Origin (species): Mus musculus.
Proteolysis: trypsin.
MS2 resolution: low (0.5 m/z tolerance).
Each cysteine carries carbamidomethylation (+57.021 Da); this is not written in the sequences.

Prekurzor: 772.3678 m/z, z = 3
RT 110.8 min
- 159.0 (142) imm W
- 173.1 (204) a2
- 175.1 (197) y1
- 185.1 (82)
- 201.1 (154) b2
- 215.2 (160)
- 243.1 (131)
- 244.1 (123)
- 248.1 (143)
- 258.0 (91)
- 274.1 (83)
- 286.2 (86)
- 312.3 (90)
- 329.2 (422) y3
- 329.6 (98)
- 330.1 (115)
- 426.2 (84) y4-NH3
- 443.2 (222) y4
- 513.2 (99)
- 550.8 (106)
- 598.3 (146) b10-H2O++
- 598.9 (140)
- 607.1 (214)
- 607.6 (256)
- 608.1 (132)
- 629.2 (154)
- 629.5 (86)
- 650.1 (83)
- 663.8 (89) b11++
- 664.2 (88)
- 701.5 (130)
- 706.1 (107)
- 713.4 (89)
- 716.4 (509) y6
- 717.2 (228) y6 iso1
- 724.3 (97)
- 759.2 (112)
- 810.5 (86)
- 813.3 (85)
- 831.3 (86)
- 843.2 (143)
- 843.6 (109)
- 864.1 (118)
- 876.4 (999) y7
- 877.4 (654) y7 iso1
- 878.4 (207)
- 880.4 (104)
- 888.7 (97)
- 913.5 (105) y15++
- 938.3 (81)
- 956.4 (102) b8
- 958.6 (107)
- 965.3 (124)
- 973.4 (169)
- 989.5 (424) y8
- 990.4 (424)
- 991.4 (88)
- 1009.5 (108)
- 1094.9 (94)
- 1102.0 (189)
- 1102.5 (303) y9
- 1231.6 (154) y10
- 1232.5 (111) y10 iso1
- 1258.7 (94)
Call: LSCETHDLKEIICSWNPGR - almost certain
Molecular formula: C98H155N29O32S2; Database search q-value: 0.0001; Species: Mus musculus; Measured neutral mass: 2314.082 Da; Stretches of unproven order: L1-S2, C3-E4, T5-L8, S14-W15, P17-G18